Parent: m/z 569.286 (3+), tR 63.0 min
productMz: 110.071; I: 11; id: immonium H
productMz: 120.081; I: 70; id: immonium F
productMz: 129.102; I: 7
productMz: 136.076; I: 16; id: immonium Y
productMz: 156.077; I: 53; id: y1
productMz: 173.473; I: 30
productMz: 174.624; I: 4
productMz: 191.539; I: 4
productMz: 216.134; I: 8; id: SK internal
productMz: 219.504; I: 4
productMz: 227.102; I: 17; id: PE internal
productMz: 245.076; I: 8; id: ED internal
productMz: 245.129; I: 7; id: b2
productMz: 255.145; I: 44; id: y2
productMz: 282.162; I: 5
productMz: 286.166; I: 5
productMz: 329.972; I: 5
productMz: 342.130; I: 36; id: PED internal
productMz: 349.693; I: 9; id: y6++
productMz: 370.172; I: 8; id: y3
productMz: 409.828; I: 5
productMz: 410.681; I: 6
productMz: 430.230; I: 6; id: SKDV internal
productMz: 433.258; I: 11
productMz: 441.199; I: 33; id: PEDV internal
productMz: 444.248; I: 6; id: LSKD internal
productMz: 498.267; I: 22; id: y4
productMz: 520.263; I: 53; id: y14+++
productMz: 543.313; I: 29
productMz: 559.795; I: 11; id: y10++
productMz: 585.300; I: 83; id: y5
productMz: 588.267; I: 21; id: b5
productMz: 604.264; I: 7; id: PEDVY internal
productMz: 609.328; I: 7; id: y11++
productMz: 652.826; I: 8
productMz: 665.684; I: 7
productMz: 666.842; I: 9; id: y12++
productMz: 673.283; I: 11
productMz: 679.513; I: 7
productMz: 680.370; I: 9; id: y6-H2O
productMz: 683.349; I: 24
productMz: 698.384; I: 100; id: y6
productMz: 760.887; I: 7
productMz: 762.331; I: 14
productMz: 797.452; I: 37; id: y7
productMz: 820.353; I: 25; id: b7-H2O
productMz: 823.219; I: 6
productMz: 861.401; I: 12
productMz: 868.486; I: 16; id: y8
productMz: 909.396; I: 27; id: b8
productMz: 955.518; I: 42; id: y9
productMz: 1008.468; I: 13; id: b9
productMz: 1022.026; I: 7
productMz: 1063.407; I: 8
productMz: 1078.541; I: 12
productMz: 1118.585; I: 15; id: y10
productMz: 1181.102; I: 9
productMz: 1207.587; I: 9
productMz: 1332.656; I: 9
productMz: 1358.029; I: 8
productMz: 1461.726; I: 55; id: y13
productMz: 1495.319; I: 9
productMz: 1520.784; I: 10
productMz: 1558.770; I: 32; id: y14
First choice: FPEDVYSAVLSKDVH
How sure: confident, 99%
Mods: none
Chemical formula: C78H116N18O25
Theoretical neutral mass: 1704.8359 Da
Share of listed intensity explained: 76%
Backbone bonds with an ion: 14 of 14
Protein match: Cadherin-2 (CDH2, P19022)
Neutral mass: 1704.836 Da

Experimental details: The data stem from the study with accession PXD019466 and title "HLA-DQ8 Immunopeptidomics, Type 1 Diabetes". The sample derives from Homo sapiens. Conditions of this sample: material: B lymphoblastoid cells (EBV-transformed), HLA-DQ8 immunopurified peptides; extract: anti-HLA-DQ immunoaffinity, acid elution. Undigested sample; no protease applied. Measured on Orbitrap Fusion.